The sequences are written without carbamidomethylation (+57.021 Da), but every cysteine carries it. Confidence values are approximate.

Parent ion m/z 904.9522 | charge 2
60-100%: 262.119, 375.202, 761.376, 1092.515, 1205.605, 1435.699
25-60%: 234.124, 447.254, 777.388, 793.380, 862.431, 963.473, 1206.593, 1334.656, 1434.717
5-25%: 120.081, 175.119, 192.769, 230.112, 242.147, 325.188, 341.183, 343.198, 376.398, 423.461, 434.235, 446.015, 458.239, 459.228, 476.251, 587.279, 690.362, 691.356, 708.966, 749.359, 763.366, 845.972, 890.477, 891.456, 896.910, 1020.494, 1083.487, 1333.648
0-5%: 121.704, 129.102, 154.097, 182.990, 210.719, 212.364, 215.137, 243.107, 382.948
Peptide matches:
1) NFITQIETTPTETASR (confidence 99%)
Modified residues: none
Mass error: -3.0 ppm
Share of listed intensity explained: 66%
Protein: Kinetochore-associated protein NSL1 homolog (NSL1, Q96IY1)
Neutral mass: 1807.890 Da
Stretches of unproven order: N1-F2, P10-E12, T13-S15
Identified fragments:
ion	m/z
imm(F)	120.081
y1	175.119
IT internal	215.137
TQ internal	230.112
a2	234.124
QI internal	242.147
b2	262.119
ITQ-H2O internal	325.188
ITQ internal	343.198
b3	375.202
y4	434.235
b4-H2O	458.239
b4-NH3	459.228
b4	476.251
b5-NH3	587.279
y7	761.376
y8	862.431
y9	963.473
y10	1092.515
y11	1205.605
y12	1333.648
y12 isotope	1334.656
y13	1434.717

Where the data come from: The sample analysed here came from Homo sapiens. Fragmentation = HCD.